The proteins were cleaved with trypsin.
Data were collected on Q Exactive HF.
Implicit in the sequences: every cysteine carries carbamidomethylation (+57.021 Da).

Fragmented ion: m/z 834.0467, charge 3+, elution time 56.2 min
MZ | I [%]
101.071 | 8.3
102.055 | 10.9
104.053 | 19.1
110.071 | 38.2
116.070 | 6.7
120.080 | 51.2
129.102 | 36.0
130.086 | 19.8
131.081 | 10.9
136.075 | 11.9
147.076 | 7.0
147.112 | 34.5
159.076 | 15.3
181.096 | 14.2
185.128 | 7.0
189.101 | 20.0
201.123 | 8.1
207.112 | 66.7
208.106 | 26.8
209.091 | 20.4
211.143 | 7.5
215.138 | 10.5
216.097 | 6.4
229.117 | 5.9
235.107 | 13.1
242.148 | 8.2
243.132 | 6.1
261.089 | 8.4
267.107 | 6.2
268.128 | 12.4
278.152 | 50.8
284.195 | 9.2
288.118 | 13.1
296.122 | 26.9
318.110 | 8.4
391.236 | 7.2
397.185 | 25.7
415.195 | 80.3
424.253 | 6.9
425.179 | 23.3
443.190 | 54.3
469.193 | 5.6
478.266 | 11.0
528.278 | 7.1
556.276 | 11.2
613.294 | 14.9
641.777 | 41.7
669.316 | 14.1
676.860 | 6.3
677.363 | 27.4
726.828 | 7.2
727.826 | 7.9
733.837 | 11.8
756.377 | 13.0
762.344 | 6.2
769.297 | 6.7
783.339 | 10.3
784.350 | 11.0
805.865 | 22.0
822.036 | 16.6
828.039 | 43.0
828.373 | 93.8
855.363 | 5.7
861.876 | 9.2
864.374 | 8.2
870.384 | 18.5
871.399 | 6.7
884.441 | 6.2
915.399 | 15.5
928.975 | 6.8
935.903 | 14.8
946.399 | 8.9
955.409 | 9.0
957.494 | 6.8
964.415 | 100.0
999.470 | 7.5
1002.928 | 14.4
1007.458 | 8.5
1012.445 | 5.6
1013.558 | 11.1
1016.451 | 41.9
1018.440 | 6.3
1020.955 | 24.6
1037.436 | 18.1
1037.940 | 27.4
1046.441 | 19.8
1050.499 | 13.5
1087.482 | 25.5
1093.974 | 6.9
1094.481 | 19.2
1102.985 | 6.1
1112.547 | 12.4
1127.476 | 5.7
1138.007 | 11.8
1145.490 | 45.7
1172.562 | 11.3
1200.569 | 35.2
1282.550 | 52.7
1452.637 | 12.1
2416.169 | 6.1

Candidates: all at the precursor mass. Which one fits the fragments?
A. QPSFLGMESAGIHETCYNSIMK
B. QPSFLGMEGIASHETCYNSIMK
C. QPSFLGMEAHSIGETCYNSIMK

Selected: A, QPSFLGMESAGIHETCYNSIMK. The matched b and y ions number 19 for A, 16 for B and 14 for C.

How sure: 99%
Labelled peaks:
101.071 a1
102.055 Imm-E
104.053 Imm-M
110.071 Imm-H
120.080 Imm-F
129.102 y1-H2O
130.086 y1-NH3
131.081 internal-SA-CO
136.075 Imm-Y
147.112 y1
159.076 internal-SA
201.123 internal-SI
207.112 internal-SF-CO
208.106 b2-H2O
209.091 b2-NH3
216.097 internal-SAG
235.107 internal-SF
242.148 internal-AGI
261.089 internal-ME
267.107 internal-HE
278.152 y2
288.118 internal-ESA
296.122 b3-NH3
318.110 internal-GME
391.236 y3
443.190 b4-NH3
478.266 y4
556.276 b5-NH3
613.294 b6-NH3
641.777 y10^2
669.316 b13-H2O^2
726.828 y12^2
733.837 b14-H2O^2
762.344 y13^2
784.350 b15-H2O^2
805.865 y14^2
828.039 precursor-H2O^3
828.373 precursor-NH3^3
861.876 y15-NH3^2
864.374 b16-H2O^2
870.384 y15^2
915.399 y7
935.903 y16^2
946.399 b17-NH3^2
955.409 y17-H2O^2
964.415 y17^2
1002.928 b18-H2O^2
1012.445 y18-NH3^2
1016.451 y8
1020.955 y18^2
1046.441 b19-H2O^2
1087.482 b11-H2O
1094.481 y19^2
1102.985 b20-H2O^2
1127.476 y9-H2O
1138.007 y20^2
1145.490 y9
1200.569 b12-H2O
1282.550 y10
1452.637 y12